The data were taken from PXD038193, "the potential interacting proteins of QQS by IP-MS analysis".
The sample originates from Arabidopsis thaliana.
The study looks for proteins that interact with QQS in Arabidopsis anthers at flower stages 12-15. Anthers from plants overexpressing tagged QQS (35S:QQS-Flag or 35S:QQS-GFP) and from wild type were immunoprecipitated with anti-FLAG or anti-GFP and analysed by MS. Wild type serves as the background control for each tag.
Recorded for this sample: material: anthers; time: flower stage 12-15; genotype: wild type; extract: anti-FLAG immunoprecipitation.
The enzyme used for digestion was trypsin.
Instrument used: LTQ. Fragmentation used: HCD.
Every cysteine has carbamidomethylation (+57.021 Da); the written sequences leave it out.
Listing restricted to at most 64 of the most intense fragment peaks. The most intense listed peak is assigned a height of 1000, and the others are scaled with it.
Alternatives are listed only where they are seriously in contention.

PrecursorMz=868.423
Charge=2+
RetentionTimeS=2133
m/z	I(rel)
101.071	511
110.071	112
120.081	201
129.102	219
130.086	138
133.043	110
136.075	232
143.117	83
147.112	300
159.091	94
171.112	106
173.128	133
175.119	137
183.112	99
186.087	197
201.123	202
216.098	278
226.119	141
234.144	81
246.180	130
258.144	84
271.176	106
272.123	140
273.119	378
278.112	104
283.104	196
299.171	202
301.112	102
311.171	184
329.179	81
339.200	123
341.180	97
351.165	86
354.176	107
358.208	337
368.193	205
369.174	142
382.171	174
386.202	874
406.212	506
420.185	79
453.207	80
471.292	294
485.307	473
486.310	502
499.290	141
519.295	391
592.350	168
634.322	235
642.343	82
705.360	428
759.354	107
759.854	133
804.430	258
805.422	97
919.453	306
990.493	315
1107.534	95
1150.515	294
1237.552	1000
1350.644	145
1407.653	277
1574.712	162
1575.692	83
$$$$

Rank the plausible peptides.
ISQGISCADVADICVK - very strong

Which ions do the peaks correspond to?
y11: 1237.55
b4: 386.20
immonium Q: 101.07
y3: 406.21
y6: 705.36
y4: 519.30
SQG internal: 273.12
a4: 358.21
y9: 990.49
y8: 919.45
y1: 147.11
y10: 1150.52
a5: 471.29
SQ internal: 216.10
y13: 1407.65
y7: 804.43
y5: 634.32
y1-H2O: 129.10
b4-H2O: 368.19
QGI internal: 299.17
b2: 201.12
QG internal: 186.09
b3-H2O: 311.17
y12: 1350.64
b4-NH3: 369.17
b5: 499.29
y1-NH3: 130.09
a2: 173.13
y14-NH3(2+): 759.85
y2: 246.18
immonium C(cam): 133.04
y14-H2O(2+): 759.35
GI internal: 171.11
b2-H2O: 183.11
GIS internal: 258.14
GI-CO internal: 143.12
b3: 329.18